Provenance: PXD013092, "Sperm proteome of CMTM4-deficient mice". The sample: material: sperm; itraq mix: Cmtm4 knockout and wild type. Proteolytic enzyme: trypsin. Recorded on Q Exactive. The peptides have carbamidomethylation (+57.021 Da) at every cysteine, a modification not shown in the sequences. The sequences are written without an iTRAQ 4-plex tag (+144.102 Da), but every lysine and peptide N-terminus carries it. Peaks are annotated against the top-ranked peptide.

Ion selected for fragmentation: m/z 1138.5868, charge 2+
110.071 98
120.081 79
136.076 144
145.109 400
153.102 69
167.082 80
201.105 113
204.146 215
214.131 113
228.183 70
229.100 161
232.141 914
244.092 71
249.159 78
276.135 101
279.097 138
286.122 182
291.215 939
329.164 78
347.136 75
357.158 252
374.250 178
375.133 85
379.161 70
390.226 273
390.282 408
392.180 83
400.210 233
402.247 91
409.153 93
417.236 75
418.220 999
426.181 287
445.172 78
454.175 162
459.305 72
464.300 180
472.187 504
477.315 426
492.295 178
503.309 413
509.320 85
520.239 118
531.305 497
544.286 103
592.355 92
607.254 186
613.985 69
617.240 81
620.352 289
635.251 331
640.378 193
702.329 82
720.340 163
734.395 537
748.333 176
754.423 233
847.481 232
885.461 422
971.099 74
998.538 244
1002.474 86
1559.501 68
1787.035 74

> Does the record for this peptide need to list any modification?
No.

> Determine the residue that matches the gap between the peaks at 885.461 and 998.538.
Observed 113.077, residue mass 113.084, matched to leucine or isoleucine (L/I).

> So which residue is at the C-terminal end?
That is lysine (K).

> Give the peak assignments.
291.215 (y1); 390.282 (y2); 477.315 (y3); 640.378 (y4); 754.423 (y5); 885.461 (y6); 998.538 (y7); 232.141 (b1); 418.220 (b2); 531.305 (b3); 1002.474 (b8); 459.305 (y3-H2O); 400.210 (b2-H2O); 204.146 (a1); 390.226 (a2); 503.309 (a3); 201.105 (int. PM-CO); 229.100 (int. PM); 244.092 (int. GAD); 279.097 (int. DY); 286.122 (int. PMG); 357.158 (int. PMGA); 375.133 (int. MGAD); 392.180 (int. DYI); 409.153 (int. MNY); 472.187 (int. PMGAD); 635.251 (int. PMGADY); 136.076 (immonium Y); 145.109 (tag ion)

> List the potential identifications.
SWLPMGADYIIMNYSVK
Assignment confidence: very strong, 99%

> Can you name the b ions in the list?
b1, b2, b3 and b8.